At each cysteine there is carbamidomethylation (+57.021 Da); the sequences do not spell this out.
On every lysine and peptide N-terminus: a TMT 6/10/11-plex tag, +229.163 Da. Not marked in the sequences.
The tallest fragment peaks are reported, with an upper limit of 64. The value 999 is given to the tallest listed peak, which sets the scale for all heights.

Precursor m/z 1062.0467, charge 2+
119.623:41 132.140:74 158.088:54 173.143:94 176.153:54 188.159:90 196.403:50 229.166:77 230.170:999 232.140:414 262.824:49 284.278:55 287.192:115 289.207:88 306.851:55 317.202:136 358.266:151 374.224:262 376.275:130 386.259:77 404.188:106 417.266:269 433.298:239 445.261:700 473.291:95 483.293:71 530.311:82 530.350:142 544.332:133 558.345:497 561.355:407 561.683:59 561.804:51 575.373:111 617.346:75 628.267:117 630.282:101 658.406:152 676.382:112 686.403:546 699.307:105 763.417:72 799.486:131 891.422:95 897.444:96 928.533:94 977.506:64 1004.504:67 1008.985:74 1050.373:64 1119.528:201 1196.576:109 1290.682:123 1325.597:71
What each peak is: y1 +K at 376.275, y2 +G at 433.298, y3 +Q at 561.355, y4 +D at 676.382, y5 +S at 763.417, b1 +S at 317.202, b2 +G at 374.224, b3 +A at 445.261, b4 +L at 558.345, b5 +Q at 686.403, b6 +I at 799.486, b7 +E at 928.533, y1-H2O at 358.266, y3-NH3 at 544.332, a1 at 289.207, a3 at 417.266, a4 at 530.350, a5 at 658.406, whole tag at 230.170
First choice: SGALQIESSEESDQGK (firm, 99%)
Modified residues: only the fixed ones; Chemical formula: C82[13C]8H149N21[15N]2O35; Cleavages seen: 12 of 15; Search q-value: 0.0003; Protein: Receptor-type tyrosine-protein phosphatase F (PTPRF, P10586); Position in protein: 189-204; Organism: Homo sapiens; Neutral mass: 2122.079 Da

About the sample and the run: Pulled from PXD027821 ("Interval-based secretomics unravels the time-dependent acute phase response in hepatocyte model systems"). Sampled organism(s): Homo sapiens. Recorded for this sample: material: secretome (cell culture supernatant). Proteins were subjected to digestion with trypsin. Acquisition instrument: Q Exactive.